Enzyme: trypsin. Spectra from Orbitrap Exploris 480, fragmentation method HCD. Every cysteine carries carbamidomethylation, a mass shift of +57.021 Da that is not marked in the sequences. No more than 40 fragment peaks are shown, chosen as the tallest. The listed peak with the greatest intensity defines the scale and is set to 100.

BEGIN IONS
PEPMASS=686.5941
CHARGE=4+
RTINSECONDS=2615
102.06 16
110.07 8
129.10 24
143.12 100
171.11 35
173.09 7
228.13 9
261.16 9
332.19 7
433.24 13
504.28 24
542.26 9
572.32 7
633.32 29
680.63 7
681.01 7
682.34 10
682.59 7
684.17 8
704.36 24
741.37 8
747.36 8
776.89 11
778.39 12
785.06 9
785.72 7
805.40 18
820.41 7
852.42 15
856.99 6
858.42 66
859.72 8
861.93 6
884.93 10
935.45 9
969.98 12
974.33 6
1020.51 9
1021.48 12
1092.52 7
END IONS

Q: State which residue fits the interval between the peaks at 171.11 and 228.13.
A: They sit 57.02 apart, and that matches glycine (G) (residue mass 57.02).

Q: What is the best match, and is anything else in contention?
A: AVGYLSGKKEETKEMASETAEATANK
Confidence: high, 99%

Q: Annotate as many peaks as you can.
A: 261.16 (y2) | 332.19 (y3) | 433.24 (y4) | 633.32 (y6) | 704.36 (y7) | 805.40 (y8) | 1021.48 (y10) | 1092.52 (y11) | 785.06 (y22^3+) | 858.42 (y24^3+) | 171.11 (b2) | 228.13 (b3) | 504.28 (b5) | 861.93 (b16^2+) | 969.98 (b18^2+) | 1020.51 (b19^2+) | 747.36 (b21^3+) | 129.10 (y1-H2O) | 143.12 (a2) | 682.34 (parent-NH3^4+) | 173.09 (int TA) | 102.06 (Imm-E) | 682.59 (parent-NH3^4+ M+1)

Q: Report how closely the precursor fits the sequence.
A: By calculation the m/z is 686.5918, which means an error of +3.3 ppm.

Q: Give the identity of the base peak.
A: At m/z 143.12 the ion is a2, which denotes the first 2 residues (AV), charge 1+, minus CO.

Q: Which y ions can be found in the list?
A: y2, y3, y4, y6, y7, y8, y10, y11, y22 and y24.